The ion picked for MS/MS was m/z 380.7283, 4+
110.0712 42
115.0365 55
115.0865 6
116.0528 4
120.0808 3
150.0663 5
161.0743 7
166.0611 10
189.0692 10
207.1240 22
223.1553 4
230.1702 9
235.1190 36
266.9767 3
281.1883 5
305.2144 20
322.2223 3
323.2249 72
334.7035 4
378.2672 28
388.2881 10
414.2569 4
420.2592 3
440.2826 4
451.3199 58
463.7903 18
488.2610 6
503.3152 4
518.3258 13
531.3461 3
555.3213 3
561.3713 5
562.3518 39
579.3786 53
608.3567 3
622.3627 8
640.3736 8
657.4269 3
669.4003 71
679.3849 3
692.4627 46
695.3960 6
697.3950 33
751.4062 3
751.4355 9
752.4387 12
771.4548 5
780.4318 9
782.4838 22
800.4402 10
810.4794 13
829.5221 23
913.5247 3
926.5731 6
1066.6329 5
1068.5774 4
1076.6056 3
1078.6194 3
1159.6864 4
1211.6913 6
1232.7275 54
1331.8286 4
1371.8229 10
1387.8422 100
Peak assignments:
- imm. H, 110.0712
- cleaved tag, 305.2144
- y(1), 451.3199
- y(5)++, 463.7903
- y(2)-H2O, 561.3713
- y(2)-NH3, 562.3518
- y(2), 579.3786
- y(3), 692.4627
- y(4), 829.5221
- y(5), 926.5731
- y(7)-H2O, 1066.6329
Leading candidate: (+304.21)-MGTPHLQK(+304.21) (99%)
Modified residues: a TMTpro tag on the N-terminus and a TMTpro tag on K8
Chemical formula: C55[13C]14H116N14[15N]4O17S
Precursor error: +0.2 ppm
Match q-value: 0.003

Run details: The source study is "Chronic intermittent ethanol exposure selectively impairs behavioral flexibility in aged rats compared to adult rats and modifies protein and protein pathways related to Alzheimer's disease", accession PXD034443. The sample analysed here came from Rattus norvegicus. Sample details: material: hippocampus; time: young adult (8 weeks old at start); tmt mix: ethanol gavage and water gavage rats; fraction: 14. Protease for the digest: trypsin. Acquisition was done on Q Exactive HF.